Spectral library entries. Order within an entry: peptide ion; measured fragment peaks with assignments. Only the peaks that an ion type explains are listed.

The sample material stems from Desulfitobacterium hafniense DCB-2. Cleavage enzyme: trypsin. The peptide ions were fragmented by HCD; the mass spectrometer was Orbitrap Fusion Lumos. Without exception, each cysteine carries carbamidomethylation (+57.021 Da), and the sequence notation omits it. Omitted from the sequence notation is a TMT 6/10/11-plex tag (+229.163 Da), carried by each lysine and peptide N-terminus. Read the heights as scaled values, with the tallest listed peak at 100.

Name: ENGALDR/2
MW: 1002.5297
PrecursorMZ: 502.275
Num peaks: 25
112.0874 7 imm(R-NH3)
158.0931 15 y1-NH3
175.1197 100 y1
201.1241 2 internal LD-CO
229.1191 3 internal LD
230.1711 41 intact tag
243.1098 5 internal NGA
273.1205 13 y2-NH3
290.1468 5 y2
331.2193 6 a1
359.2141 10 b1
386.2052 5 y3-NH3
473.2581 8 b2
474.2671 2 y4
493.2680 4 prec-H2O^2+
493.7617 3 prec-NH3^2+
530.2794 26 b3
573.3215 18 a4
584.2908 3 b4-NH3
601.3165 45 b4
628.3063 6 y6-NH3
645.3333 16 y6
686.4052 6 a5
714.4009 14 b5
829.4278 26 b6
How sure: firm

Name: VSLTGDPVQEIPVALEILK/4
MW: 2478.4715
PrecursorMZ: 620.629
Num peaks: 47
101.0713 2 imm(Q)
102.0553 3 imm(E)
157.1341 3 internal AL-CO
169.1341 23 internal PV-CO
185.1291 4 internal AL
197.1291 18 internal PV
215.1397 7 internal LT
230.1142 4 internal QE-CO
230.1709 12 intact tag
240.0987 4 internal QE-H2O
243.1348 6 internal EI
245.1848 2 y2^2+
258.1094 17 internal QE
268.1665 20 internal PVA
274.1042 3 internal TGD
301.2450 2 a1
314.1723 2 internal ALE
325.1883 10 internal PVQ
329.2400 7 b1
353.1832 3 internal QEI-H2O
371.1939 5 internal QEI
376.2774 56 y1
381.2511 5 internal IPVA
416.2726 7 b2
454.2311 7 internal PVQE
489.3620 55 y2
501.3615 2 a3
510.2942 10 internal PVALE
529.3570 14 b3
567.3154 4 internal PVQEI
602.4462 22 y3
623.3782 5 internal PVALEI
630.4048 7 b4
687.4263 10 b5
713.4777 4 y4-H2O
731.4886 18 y4
784.4424 5 b6-H2O
802.4533 100 b6
844.5733 6 y5
899.5057 5 b7
915.6099 7 y6
970.5796 3 a8
998.5747 22 b8
1111.7317 11 y8
1126.6356 3 b9
1255.6747 12 b10
1368.7592 8 b11
How sure: firm